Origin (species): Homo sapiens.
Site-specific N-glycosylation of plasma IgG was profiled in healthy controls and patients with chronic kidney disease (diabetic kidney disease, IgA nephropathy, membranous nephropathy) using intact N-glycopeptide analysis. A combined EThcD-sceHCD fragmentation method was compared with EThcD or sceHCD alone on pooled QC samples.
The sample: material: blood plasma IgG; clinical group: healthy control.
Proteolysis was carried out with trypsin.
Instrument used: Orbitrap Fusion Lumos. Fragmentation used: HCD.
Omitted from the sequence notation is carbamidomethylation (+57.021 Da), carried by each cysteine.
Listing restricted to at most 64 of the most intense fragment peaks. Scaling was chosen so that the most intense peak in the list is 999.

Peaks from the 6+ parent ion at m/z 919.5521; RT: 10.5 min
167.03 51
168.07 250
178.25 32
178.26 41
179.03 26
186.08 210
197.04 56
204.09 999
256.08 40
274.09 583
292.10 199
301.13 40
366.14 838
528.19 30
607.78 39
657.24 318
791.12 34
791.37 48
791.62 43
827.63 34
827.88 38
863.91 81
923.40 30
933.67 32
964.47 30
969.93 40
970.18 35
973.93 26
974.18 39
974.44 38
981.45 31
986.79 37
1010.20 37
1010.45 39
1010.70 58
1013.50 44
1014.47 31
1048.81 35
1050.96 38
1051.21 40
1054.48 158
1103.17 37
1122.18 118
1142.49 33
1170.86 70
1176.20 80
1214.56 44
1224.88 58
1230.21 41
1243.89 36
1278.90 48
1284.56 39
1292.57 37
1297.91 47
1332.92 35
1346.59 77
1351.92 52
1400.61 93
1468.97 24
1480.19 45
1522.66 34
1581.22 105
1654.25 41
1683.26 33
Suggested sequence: HYTN[+2553.9097]SSQDVTVPCRVPPPPPCCHPR (highly likely)
PTMs: an N-glycan of composition HexNAc5Hex5Fuc1NeuAc2 on N4 | Calculated mass: 5511.2581 Da | Explained intensity: 76% | Bond coverage: 5 of 24 | Measured neutral mass: 5511.269 Da | Order not fixed by the main ion series: H1-Y2, T3-D8, V9-V11, P12-V15, P19-R25
Labelled peaks: y7 = 923.40; y10 = 1214.56; y10++ = 607.78; y14++ = 863.91; y17++ = 1013.50; b2 = 301.13; HexNAc-2H2O oxonium = 168.07; HexNAc-H2O oxonium = 186.08; HexNAc oxonium = 204.09; NeuAc-H2O oxonium = 274.09; NeuAc oxonium = 292.10; HexHexNAc oxonium = 366.14; Hex2HexNAc oxonium = 528.19; HexHexNAcNeuAc oxonium = 657.24; Y1++++ = 791.12; Y1+Fuc++++ = 827.63; Y0+++ = 986.79; Y1+++ = 1054.48; Y1+Fuc+++ = 1103.17; Y2+++ = 1122.18; Y2+Fuc+++ = 1170.86; Y3+++ = 1176.20; Y4+++ = 1230.21; Y1++ = 1581.22; Y1+Fuc++ = 1654.25; Y1++++ isotope = 791.37; Y1++++ 2nd isotope = 791.62; Y1+Fuc++++ isotope = 827.88